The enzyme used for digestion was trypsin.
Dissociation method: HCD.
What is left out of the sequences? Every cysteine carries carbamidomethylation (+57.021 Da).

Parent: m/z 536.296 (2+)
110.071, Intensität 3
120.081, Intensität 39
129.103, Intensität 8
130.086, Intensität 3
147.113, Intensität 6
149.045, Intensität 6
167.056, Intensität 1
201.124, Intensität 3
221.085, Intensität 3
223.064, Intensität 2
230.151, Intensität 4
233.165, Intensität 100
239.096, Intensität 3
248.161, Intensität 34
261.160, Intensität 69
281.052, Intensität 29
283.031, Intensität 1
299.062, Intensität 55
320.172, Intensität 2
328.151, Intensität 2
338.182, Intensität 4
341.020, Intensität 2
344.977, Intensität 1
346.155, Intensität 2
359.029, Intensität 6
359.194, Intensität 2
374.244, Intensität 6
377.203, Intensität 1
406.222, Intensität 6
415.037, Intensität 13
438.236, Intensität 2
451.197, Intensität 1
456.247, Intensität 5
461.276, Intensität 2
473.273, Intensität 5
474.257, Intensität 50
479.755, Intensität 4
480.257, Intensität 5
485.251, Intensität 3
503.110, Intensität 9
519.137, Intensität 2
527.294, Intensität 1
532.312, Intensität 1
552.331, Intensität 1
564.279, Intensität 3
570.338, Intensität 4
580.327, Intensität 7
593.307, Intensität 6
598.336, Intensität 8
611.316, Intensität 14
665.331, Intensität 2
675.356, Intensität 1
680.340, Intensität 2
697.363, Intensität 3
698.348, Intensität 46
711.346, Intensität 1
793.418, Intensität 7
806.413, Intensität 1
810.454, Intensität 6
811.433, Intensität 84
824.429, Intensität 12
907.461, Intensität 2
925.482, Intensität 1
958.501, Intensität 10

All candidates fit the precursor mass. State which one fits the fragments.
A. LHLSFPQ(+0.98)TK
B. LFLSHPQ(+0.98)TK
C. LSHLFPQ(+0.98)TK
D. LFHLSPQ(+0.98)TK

LFLSHPQ(+0.98)TK, option B. A count of matched b and y ions gives 9 for A, 16 for B, 11 for C and 12 for D.

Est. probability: 99%
Annotated peaks:
y1	147.11
y2	248.16
y3	377.20
y4	474.26
y5	611.32
y6	698.35
y7	811.43
y7²⁺	406.22
y8	958.50
y8²⁺	479.76
b2	261.16
b3	374.24
b4	461.28
b5	598.34
b7	824.43
b8	925.48
y1-H2O	129.10
y1-NH3	130.09
y2-H2O	230.15
y3-H2O	359.19
y4-H2O	456.25
y5-H2O	593.31
y6-H2O	680.34
y7-H2O	793.42
b5-H2O	580.33
b8-H2O	907.46
a2	233.17
a5	570.34
precursor-H2O²⁺	527.29
internal-LS	201.12
internal-LSH-H2O	320.17
internal-PQ(+0.98)T	328.15
internal-LSH	338.18
internal-SHPQ(+0.98)	451.20
internal-FLSH	485.25
imm H	110.07
imm F	120.08
y8²⁺+i	480.26